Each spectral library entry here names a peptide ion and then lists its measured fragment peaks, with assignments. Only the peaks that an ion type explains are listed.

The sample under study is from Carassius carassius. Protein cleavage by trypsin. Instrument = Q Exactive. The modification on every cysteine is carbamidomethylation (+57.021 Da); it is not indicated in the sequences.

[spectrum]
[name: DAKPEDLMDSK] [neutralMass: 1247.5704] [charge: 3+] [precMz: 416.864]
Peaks
(159.076,1852) [a2+],
(187.071,900) [b2+],
(199.107,926) [internal-PE-CO],
(227.101,1067) [internal-PE],
(234.145,10000) [y2+],
(297.155,627) [y5++],
(342.129,4734) [internal-PED],
(349.171,5884) [y3+],
(470.222,715) [internal-KPED],
(480.209,7944) [y4+],
(541.267,922) [b5+],
(593.291,1013) [y5+],
(656.286,6572) [b6+],
(769.369,1021) [b7+],
(934.419,1782) [y8+]
Confidence: very strong

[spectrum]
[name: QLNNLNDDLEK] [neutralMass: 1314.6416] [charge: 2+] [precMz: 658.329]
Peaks
(214.154,3474) [a2+],
(224.139,1130) [b2-H2O+],
(225.122,1263) [b2-NH3+],
(258.144,3425) [y2-H2O+],
(276.155,1583) [y2+],
(338.184,1190) [b3-H2O+],
(389.236,1133) [y3+],
(453.211,1287) [b4-NH3+],
(504.266,1639) [y4+],
(619.288,1595) [y5+],
(649.323,6973) [precursor-H2O++],
(733.332,10000) [y6+],
(846.411,2173) [y7+],
(909.401,2700) [b8-H2O+],
(960.465,2360) [y8+],
(1057.473,2343) [y9-NH3+],
(1074.505,7046) [y9+]
Confidence: very strong

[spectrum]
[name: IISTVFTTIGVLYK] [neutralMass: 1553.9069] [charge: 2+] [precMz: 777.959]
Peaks
(199.180,5420) [a2+],
(201.123,671) [internal-IS],
(227.175,3533) [b2+],
(296.197,576) [b3-H2O+],
(310.177,920) [y2+],
(314.209,599) [b3+],
(397.247,783) [y7++],
(401.237,677) [internal-ISTV],
(423.256,867) [y3+],
(579.349,1285) [y5+],
(894.526,2023) [y8+],
(1041.596,10000) [y9+],
(1328.747,6025) [y12+]
Confidence: very strong